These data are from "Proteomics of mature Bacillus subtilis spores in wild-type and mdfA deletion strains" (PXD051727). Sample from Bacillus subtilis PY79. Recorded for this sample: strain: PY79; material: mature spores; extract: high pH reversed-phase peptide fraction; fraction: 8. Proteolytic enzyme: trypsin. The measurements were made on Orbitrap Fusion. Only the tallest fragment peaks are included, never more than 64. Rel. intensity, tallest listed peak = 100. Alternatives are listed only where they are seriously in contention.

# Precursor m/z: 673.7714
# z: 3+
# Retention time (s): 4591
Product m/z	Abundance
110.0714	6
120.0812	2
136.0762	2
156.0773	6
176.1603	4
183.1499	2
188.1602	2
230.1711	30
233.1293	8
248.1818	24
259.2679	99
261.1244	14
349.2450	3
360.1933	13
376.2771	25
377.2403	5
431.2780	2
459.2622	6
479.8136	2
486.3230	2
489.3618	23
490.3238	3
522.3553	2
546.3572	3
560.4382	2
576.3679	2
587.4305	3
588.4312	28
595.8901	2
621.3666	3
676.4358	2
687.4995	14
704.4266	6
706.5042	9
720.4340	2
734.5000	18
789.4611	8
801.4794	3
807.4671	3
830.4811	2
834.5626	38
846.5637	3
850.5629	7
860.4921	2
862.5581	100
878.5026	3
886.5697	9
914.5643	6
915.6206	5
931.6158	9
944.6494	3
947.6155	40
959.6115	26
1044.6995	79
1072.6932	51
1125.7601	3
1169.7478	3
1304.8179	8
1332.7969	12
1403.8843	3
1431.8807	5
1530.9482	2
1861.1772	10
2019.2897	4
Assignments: 376.2771 y1 +K[TMT6plex]; 489.3618 y2 +I; 588.4312 y3 +V; 687.4995 y4 +V; 850.5629 y5 +Y; 947.6155 y6 +P; 377.2403 b1 +[TMT6plex]-F; 734.5000 b2 +K[TMT6plex]; 862.5581 b3 +Q; 959.6115 b4 +P; 1072.6932 b5 +I; 1169.7478 b6 +P; 1431.8807 b8 +YV; 1530.9482 b9 +V; 576.3679 b6-H2O^2; 349.2450 a1; 706.5042 a2; 834.5626 a3; 931.6158 a4; 1044.6995 a5; 1403.8843 a8; 233.1293 internal PY-CO; 261.1244 internal PY; 360.1933 internal PYV; 459.2622 internal PYVV; 486.3230 internal K[TMT6plex]Q; 120.0812 F immonium; 136.0762 Y immonium; 230.1711 intact tag
Potential peptides:
  [TMT6plex]-FK[TMT6plex]QPIPYVVIK[TMT6plex] [very strong, 99%]
PTMs: a TMT 6/10/11-plex tag on the N-terminus, a TMT 6/10/11-plex tag on K2 and a TMT 6/10/11-plex tag on K11; Elemental formula: C91[13C]12H166N17[15N]3O20; Error: +1.1 ppm; Explained intensity: 69%; Cleavages seen: 10 of 10; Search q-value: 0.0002; Source protein: Protein YmaB (ymaB, P50619); Position in protein: 59-69; Species: Bacillus subtilis; Observed mass: 2018.292 Da